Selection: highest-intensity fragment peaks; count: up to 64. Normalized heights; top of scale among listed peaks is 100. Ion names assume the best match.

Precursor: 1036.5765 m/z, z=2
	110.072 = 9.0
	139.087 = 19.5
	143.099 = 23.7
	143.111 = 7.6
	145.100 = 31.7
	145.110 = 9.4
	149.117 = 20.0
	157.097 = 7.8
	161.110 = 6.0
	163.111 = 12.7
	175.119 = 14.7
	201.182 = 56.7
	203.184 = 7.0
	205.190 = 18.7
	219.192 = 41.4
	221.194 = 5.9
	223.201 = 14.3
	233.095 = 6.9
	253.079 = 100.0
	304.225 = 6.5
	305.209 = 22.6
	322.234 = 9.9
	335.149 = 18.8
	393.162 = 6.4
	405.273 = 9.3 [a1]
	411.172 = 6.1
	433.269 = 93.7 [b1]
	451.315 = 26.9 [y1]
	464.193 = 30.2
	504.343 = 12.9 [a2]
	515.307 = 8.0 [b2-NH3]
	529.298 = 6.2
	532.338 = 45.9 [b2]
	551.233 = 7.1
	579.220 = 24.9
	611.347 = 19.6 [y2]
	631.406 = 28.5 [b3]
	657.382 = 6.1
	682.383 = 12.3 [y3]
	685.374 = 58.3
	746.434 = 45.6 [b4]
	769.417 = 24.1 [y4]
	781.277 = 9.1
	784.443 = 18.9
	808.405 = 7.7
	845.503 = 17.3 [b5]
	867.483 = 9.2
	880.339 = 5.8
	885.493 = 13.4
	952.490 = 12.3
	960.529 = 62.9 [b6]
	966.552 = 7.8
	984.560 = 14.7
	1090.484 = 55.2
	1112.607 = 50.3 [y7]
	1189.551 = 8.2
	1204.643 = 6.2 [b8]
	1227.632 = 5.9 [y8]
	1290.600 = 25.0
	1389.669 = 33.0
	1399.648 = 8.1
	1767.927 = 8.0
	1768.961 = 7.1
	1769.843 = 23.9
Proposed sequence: [+304.2054]-QVVDVDPFVSAC[+57.0215]K[+304.2054]
P(correct): 90%
Competing matches: n/a
Mods: an iTRAQ 8-plex tag on the N-terminus, carbamidomethylation on C12 and an iTRAQ 8-plex tag on K13 | Theoretical neutral mass: 2071.1233 Da | Protein's organism: Penaeus vannamei | Observed mass: 2071.138 Da

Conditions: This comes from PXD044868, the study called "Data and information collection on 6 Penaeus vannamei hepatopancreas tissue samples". The specimen is from Penaeus vannamei. The sample: material: hepatopancreas; treatment: white spot syndrome virus infection; time: 12 h post infection. The proteins underwent trypsin digestion. Tandem mass spectra were obtained on Q Exactive HF.